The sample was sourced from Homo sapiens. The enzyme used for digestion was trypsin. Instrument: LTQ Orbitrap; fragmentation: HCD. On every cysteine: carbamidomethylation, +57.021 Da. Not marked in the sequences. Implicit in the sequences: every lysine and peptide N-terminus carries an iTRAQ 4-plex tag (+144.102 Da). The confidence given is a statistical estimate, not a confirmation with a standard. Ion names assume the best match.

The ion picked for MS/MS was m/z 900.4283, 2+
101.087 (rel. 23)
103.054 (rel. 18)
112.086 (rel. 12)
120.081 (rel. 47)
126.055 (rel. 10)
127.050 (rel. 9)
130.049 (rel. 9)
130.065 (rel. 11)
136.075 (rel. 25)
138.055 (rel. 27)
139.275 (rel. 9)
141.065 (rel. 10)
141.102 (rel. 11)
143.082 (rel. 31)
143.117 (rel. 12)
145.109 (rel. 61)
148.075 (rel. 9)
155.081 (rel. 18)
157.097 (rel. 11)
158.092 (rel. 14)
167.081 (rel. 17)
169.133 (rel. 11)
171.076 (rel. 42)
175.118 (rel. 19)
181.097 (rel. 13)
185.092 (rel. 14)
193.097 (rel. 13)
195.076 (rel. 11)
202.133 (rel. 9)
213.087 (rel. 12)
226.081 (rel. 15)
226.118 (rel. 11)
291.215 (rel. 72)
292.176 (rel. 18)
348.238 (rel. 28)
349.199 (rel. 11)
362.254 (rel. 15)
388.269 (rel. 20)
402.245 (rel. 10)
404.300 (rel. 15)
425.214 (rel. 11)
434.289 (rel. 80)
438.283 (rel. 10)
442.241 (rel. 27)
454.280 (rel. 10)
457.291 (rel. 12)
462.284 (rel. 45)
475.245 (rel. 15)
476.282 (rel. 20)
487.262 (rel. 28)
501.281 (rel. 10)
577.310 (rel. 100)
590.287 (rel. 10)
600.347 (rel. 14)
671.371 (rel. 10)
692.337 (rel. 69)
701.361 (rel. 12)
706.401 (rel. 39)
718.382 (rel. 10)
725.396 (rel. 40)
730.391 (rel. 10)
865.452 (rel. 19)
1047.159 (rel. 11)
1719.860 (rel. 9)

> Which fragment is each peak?
175.118 y1 +R
476.282 y4 +SLT
718.382 y6 +QN
865.452 y7 +F
292.176 b1 +F
349.199 b2 +G
462.284 b3 +I
577.310 b4 +D
692.337 b5 +D
158.092 y1-17
701.361 y6-17
434.289 a3
112.086 imm R-17
120.081 imm F
145.109 intact tag

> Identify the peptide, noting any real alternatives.
1. FGIDDQDFQNSLTR, probability 0.90

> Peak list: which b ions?
b1, b2, b3, b4 and b5.